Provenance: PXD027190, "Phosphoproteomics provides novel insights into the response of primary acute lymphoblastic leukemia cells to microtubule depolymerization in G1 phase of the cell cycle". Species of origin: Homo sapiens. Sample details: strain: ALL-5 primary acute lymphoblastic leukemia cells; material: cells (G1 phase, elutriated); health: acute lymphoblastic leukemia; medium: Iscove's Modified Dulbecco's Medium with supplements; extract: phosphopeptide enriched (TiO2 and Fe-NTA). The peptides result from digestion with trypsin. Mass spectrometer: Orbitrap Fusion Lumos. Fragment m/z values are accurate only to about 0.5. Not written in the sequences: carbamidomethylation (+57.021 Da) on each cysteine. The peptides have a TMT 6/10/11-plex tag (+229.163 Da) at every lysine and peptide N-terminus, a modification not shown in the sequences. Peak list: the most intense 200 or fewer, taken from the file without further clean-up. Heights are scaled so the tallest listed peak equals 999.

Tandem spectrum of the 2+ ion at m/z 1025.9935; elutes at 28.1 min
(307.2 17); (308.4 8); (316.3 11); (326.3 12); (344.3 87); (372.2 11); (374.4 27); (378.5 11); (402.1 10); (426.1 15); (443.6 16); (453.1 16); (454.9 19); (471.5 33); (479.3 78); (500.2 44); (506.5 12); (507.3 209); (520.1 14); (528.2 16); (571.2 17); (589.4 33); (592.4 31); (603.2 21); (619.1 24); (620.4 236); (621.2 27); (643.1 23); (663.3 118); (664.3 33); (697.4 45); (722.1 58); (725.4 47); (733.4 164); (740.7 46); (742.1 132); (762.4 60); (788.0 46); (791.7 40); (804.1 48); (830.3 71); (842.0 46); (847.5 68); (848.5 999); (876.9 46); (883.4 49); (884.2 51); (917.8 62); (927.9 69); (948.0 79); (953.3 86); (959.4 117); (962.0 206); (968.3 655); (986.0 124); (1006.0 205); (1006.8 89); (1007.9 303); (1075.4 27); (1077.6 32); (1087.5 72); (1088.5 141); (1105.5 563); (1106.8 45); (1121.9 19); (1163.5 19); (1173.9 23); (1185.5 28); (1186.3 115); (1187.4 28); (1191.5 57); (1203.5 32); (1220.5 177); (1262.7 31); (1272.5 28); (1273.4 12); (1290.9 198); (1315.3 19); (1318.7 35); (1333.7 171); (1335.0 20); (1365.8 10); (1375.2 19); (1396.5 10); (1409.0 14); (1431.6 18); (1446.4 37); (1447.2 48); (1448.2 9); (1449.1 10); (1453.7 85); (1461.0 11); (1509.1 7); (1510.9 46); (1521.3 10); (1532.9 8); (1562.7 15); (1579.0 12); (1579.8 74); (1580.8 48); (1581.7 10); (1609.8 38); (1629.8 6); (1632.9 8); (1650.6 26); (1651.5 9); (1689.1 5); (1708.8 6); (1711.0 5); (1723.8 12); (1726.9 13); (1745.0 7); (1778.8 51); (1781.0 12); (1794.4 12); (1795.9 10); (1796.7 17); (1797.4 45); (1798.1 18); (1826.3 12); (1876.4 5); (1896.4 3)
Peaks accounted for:
- 374.4: y3
- 1075.4: y9
- 1203.5: y10
- 1318.7: y11
- 344.3: b1
- 507.3: b2
- 620.4: b3
- 733.4: b4
- 848.5: b5
- 1077.6: b7
- 1191.5: b8
- 1290.9: b9
- 1453.7: b10
- 1510.9: b11
- 500.2: y5-98
- 663.3: y6-98
- 762.4: y7-98
- 1105.5: y10-98
- 1185.5: y10-18
- 1220.5: y11-98
- 1333.7: y12-98
- 1609.8: y14-98
- 603.2: b3-17
- 959.4: b6-17
- 1579.8: b12-98
- 1778.8: b14-98
- 479.3: a2
- 592.4: a3
- 1262.7: a9
- 621.2: b3 iso1
- 664.3: y6-98 iso1
- 1580.8: b12-98 iso1
Leading candidate: NYILDQTNVYGS[Phospho]AQR, firm, 99%
Mods: phosphorylation on S12; Chemical formula: C83[13C]4H137N23[15N]O31P; Share of listed intensity explained: 50%; Cleavages seen: 12 of 14; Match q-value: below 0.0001; Protein match: Heterogeneous nuclear ribonucleoprotein U-like protein 1 (HNRNPUL1, Q9BUJ2); Residues: 501-515; Precursor neutral mass: 2049.972 Da